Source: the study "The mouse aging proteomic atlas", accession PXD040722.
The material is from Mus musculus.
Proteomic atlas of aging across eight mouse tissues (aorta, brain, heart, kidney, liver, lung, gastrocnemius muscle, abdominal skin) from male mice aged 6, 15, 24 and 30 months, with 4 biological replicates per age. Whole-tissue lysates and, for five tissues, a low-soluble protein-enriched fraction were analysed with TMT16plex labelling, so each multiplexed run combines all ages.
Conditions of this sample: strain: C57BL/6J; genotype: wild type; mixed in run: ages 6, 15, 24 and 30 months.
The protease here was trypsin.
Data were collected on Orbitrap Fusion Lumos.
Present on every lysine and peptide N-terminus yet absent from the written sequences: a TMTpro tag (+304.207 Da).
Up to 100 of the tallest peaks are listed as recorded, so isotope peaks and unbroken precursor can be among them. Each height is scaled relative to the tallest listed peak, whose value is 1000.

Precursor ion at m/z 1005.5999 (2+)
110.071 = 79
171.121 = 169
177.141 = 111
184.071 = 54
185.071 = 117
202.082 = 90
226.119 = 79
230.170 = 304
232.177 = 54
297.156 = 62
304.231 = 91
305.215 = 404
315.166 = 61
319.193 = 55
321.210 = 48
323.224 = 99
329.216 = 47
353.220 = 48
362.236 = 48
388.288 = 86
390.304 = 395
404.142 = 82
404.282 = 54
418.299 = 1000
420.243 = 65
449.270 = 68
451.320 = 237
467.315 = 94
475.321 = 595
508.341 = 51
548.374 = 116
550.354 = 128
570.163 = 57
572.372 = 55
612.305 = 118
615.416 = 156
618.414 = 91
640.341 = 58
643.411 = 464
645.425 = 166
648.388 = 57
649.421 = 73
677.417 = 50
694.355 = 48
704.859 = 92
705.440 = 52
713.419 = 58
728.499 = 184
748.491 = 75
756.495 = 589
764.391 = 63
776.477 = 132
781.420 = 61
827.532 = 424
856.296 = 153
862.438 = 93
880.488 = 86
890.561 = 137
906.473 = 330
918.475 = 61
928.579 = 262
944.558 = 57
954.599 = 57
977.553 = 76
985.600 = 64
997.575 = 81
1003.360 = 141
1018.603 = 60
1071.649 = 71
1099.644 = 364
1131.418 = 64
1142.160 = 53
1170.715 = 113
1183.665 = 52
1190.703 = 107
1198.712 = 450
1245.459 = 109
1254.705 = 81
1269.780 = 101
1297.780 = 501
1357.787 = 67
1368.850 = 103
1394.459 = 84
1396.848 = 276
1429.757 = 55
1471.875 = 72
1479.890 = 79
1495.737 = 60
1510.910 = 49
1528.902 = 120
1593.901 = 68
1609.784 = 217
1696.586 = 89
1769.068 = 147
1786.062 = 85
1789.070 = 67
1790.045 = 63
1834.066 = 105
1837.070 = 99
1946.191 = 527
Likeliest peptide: LGPALATGNVVVM(diox)K [probable, 90%]
Modifications: dioxidation on M13; Chemical formula: C77[13C]14H158N18[15N]4O25S; Calculated monoisotopic mass: 2009.1840 Da; Intensity explained: 50%; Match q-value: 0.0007; Taxon: Mus musculus
Ions assigned: 451.32 y1; 713.42 y3; 1183.67 y8; 1254.71 y9; 418.30 b1; 475.32 b2; 572.37 b3; 643.41 b4; 756.50 b5; 827.53 b6; 928.58 b7; 985.60 b8; 1099.64 b9; 1198.71 b10; 1297.78 b11; 1396.85 b12; 390.30 a1; 615.42 a4; 728.50 a5; 1071.65 a9; 1170.72 a10; 1269.78 a11; 1368.85 a12; 226.12 int(GPA); 353.22 int(PALA); 305.22 tag ion